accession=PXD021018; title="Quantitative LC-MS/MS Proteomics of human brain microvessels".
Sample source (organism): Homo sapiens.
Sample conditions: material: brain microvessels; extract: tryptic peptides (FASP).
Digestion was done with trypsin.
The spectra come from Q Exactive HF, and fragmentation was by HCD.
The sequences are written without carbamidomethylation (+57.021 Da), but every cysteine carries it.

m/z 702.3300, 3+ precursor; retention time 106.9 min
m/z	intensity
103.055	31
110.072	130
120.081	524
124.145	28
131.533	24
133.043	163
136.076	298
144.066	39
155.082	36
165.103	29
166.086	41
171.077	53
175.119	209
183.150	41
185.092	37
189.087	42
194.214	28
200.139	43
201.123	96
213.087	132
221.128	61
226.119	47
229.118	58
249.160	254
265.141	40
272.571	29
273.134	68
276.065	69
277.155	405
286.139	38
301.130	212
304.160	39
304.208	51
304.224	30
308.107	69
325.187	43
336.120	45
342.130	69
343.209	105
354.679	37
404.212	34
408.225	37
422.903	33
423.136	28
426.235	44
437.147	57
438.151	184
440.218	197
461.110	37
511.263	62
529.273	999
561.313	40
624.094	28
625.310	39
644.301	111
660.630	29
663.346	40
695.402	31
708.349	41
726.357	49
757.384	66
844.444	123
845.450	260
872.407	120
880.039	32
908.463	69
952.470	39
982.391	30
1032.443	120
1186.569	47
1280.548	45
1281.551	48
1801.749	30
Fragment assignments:
ion	m/z
y4	529.27
imm. F	120.08
imm. Y	136.08
b2	301.13
y1	175.12
imm. C(cam)	133.04
int. DP	213.09
imm. H	110.07
y8	1032.44
y7	872.41
y5	644.30
int. TV	201.12
int. CD	276.07
int. FC	308.11
b8-H2O	908.46
a2	273.13
y6	757.38
b4	511.26
int. DL	229.12
b6	726.36
y10 M+1	1281.55
int. PQ	226.12
y10	1280.55
int. PLNT	426.24
int. PLN	325.19
b6-H2O	708.35
y4²⁺	265.14
b5	625.31
y2	304.16
int. DP-CO	185.09
b6-H2O²⁺	354.68
b7-H2O²⁺	404.21
int. FCD	423.14
Top hit: HYPLNTVTFCDLDPQER - 99%
PTMs: only the fixed ones; Elemental formula: C92H137N25O30S; Calculated mass: 2103.9684 Da; Mass error: -0.1 ppm; Bonds covered: 12 of 16; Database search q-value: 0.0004; From protein: Tensin-1 (TNS1, Q9HBL0); Position in protein: 1764-1780; Species: Homo sapiens